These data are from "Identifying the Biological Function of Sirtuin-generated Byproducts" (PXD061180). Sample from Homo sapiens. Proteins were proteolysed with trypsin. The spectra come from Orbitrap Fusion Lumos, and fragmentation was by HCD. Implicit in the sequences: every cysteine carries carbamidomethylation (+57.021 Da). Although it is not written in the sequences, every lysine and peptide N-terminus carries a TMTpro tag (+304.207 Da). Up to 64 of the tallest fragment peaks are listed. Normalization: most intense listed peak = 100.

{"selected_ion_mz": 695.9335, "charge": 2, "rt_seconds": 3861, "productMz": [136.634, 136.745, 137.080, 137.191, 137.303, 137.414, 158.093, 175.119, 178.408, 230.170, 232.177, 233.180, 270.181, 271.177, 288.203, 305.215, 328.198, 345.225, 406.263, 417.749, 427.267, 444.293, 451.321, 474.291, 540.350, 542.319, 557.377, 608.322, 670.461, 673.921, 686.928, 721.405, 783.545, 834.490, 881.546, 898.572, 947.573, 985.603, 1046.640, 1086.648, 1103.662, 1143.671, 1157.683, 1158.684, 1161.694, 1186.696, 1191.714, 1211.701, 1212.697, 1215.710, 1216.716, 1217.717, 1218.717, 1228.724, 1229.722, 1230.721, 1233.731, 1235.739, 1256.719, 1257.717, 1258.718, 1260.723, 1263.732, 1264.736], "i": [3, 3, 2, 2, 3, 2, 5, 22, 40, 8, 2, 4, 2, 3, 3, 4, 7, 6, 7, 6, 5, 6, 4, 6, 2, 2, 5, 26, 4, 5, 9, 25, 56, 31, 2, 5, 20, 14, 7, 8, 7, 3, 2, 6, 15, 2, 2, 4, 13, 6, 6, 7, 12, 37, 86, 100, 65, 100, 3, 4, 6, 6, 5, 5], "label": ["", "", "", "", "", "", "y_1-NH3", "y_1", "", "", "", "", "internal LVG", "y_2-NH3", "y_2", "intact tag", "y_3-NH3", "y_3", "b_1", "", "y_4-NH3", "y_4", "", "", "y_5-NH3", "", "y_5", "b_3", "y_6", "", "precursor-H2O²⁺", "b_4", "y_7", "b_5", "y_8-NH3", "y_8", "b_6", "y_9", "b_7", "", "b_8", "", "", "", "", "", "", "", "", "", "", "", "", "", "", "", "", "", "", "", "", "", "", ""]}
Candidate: TSDIILVGLR (prob. 0.99)
PTMs: only the fixed ones | Formula: C56[13C]7H112N14[15N]2O18 | Monoisotopic mass: 1389.8516 Da | Intensity explained: 32% | Backbone bonds with an ion: 9 of 9 | Residues the ladder does not order: none